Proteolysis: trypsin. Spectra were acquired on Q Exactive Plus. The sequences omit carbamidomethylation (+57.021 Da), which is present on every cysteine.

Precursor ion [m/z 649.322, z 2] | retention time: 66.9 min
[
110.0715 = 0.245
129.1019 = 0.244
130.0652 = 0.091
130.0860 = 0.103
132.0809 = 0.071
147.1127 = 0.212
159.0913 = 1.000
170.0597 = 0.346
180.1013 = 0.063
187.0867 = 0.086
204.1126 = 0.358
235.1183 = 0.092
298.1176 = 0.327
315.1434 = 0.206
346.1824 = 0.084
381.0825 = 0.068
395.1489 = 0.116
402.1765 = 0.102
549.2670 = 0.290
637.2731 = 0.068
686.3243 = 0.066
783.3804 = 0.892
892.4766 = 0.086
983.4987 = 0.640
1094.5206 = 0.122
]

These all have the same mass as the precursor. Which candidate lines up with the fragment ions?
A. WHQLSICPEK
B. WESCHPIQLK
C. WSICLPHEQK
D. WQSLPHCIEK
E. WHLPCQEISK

D, sequence WQSLPHCIEK. b and y ions that find a matching peak: 1 for A, 1 for B, 1 for C, 7 for D and 1 for E.

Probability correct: 0.99
Explained peaks: 159.0913: Imm-W, 783.3804: y6, 983.4987: y8, 298.1176: b2-NH3, 549.2670: y4, 110.0715: Imm-H, 129.1019: y1-H2O, 147.1127: y1, 315.1434: b2, 1094.5206: y9-NH3, 395.1489: int(PHC), 130.0860: y1-NH3, 402.1765: b3, 235.1183: int(PH), 637.2731: int(PHCIE), 686.3243: y5